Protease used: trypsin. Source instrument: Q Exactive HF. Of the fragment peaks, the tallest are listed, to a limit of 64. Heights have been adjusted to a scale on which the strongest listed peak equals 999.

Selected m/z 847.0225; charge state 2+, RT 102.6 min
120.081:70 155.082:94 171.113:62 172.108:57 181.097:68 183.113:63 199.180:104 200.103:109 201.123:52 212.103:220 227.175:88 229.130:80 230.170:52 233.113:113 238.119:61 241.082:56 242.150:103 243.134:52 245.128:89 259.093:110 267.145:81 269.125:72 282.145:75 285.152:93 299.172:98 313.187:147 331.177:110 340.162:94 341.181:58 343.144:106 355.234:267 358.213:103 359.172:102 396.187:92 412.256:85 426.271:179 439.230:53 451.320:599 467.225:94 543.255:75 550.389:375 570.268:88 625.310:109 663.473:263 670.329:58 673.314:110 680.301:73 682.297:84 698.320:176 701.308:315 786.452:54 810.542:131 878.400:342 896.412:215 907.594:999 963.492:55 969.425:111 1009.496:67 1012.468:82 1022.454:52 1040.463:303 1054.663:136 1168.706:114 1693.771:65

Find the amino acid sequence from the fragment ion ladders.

Precursor: m/z 847.0225; charge: 2+; neutral mass: 1692.030 Da.

y series read C-terminus first; origin at water plus a proton (19.018):
y1 451.320: +432.302 = K(+304.21)
y2 550.389: +99.069 = V
y3 663.473: +113.084 = L/I
y4 810.542: +147.069 = F
y5 907.594: +97.052 = P
y6 1054.663: +147.069 = F
y7 1168.706: +114.043 = N
Final y -> MH+: 524.33 = residues not identified by this step

We read the b series from the N-terminus, starting from a proton (1.007):
b2 227.175: +226.168 = a mass that would fit L/I + L/I
b3 355.234: +128.059 = Q
b4 426.271: +71.037 = A
b ion 786.452: +360.181 = residues not identified by this step

From b 426.271, y 1168.706 and the neutral mass: 99.07 = V

Result: [226.168 Da]QAVNFPFLVK(+304.21), incomplete where a mass is shown. Each L may be isoleucine.

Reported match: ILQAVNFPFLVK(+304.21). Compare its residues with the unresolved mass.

IL accounts for the 226.168 gap (calc. 226.168).
Peptide mass: 1692.030 Da (calculated).

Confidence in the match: 99%
Ion assignments:
| m/z | ion |
|---|---|
| 120.081 | Imm-F |
| 199.180 | a2 |
| 227.175 | b2 |
| 299.172 | QAV internal |
| 313.187 | LQA internal |
| 355.234 | b3 |
| 358.213 | PFL internal |
| 359.172 | NFP internal |
| 412.256 | LQAV internal |
| 426.271 | b4 |
| 451.320 | y1 |
| 550.389 | y2 |
| 663.473 | y3 |
| 786.452 | b7 |
| 810.542 | y4 |
| 907.594 | y5 |
| 1054.663 | y6 |
| 1168.706 | y7 |